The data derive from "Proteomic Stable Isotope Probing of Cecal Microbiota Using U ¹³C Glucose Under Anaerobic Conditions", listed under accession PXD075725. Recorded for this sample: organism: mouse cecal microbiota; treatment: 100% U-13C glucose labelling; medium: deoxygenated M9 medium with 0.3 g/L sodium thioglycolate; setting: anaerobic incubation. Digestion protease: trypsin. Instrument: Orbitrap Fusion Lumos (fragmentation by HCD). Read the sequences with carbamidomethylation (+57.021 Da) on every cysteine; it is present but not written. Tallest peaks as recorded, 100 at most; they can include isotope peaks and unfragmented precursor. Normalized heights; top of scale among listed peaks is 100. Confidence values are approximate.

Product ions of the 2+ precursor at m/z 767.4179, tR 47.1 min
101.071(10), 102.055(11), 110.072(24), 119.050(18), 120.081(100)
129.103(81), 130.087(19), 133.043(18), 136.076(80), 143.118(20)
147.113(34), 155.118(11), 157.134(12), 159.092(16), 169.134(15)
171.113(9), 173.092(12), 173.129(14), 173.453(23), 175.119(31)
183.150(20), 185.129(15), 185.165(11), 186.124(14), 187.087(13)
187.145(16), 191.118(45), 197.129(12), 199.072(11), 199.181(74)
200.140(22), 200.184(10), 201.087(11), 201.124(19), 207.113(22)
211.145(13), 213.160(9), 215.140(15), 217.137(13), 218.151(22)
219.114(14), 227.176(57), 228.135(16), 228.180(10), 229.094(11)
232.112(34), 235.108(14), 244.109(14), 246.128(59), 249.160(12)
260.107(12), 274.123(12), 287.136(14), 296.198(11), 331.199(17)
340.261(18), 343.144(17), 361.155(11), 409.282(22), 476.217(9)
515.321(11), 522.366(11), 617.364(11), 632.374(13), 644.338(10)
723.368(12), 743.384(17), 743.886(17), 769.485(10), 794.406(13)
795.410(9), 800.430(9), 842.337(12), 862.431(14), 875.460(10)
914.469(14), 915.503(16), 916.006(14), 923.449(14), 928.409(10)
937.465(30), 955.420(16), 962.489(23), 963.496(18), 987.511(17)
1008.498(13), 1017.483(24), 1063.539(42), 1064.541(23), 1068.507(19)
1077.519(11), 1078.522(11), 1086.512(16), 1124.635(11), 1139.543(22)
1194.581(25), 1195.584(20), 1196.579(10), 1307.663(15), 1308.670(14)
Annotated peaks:
y1 +R: 175.119
y6: 632.374
y8 +NE: 875.460
y9 +S: 962.489
y10 +T: 1063.539
y11 +M: 1194.581
y12 +I: 1307.663
b2 +II: 227.176
b3 +I: 340.261
a2: 199.181
imm(E): 102.055
a2 13C: 200.184
b2 13C: 228.180
y9 13C: 963.496
y10 13C: 1064.541
y11 13C: 1195.584
y11 13C2: 1196.579
y12 13C: 1308.670
Call: IIIMTSNEGSSIIR [99%]
Precursor mass error: -1.3 ppm | Explained intensity: 22% | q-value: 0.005 | Order taken from the database: N7-E8, G9-I13